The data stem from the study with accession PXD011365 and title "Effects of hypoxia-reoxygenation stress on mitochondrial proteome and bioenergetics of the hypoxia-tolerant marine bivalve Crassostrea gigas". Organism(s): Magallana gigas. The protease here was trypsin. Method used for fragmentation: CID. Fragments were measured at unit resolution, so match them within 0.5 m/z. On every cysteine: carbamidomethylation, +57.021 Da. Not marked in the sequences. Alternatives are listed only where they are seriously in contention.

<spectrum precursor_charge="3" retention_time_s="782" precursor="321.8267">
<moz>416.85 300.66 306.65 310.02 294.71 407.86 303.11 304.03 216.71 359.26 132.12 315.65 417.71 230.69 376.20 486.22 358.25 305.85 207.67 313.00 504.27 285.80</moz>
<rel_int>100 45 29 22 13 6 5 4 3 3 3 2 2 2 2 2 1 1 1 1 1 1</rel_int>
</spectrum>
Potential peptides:
1) KDDTKDEL	confident
Modifications: none
Theoretical neutral mass: 962.4557 Da
Intensity explained: 53%
Backbone bonds with an ion: 4 of 7
Precursor neutral mass: 962.458 Da
Order not fixed by the main ion series: K1-D3, D6-E7
Annotation: y(1) 132.12, b(4)^2 230.69, b(5)^2 294.71, y(5)^2 303.11, b(3) 359.26, b(7)-H2O^2 407.86, b(7)^2 416.85, y(4) 504.27